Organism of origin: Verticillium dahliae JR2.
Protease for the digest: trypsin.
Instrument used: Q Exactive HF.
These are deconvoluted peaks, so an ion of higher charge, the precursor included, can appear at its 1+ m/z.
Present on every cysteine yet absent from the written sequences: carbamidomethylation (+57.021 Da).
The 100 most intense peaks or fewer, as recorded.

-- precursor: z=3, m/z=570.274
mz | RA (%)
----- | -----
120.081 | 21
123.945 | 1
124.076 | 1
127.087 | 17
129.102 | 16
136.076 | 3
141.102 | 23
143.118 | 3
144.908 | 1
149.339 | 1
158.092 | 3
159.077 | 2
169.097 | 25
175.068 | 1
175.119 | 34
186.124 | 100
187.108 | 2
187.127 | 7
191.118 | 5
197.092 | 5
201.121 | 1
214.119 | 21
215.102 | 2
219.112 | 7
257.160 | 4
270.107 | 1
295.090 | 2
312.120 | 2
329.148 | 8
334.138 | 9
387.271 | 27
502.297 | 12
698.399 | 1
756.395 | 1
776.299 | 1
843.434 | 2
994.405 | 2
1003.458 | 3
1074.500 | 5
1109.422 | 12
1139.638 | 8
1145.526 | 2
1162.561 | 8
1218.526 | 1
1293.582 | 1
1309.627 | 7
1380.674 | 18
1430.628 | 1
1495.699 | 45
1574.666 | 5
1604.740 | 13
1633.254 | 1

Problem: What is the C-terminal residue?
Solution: Residue: arginine (R).

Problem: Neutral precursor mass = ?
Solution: The neutral mass is 1707.800 Da, from (m/z − 1.00728) × 3.

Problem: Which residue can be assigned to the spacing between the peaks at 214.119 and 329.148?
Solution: The residue mass of aspartate (D) is 115.027, which matches the gap of 115.029.

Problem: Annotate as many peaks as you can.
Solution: 175.119 y1 | 387.271 y3 | 502.297 y4 | 1162.561 y10 | 1309.627 y11 | 1380.674 y12 | 1495.699 y13 | 214.119 b2 | 329.148 b3 | 158.092 y1-NH3 | 257.160 y2-NH3 | 756.395 y6-NH3 | 843.434 y7-NH3 | 1003.458 y8-NH3 | 1074.500 y9-NH3 | 1145.526 y10-NH3 | 197.092 b2-NH3 | 312.120 b3-NH3 | 186.124 a2 | 187.108 int. VD-CO | 191.118 int. AF-CO | 215.102 int. VD | 219.112 int. AF | 334.138 int. DAF | 120.081 F immonium | 187.127 a2 M+1

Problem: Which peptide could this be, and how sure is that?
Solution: NVDAFAACSRDDLVR
Match confidence: confident
Other candidates: none

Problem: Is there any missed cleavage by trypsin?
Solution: Missed cleavage count: 1; located after R10.

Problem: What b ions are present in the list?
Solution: b2 and b3.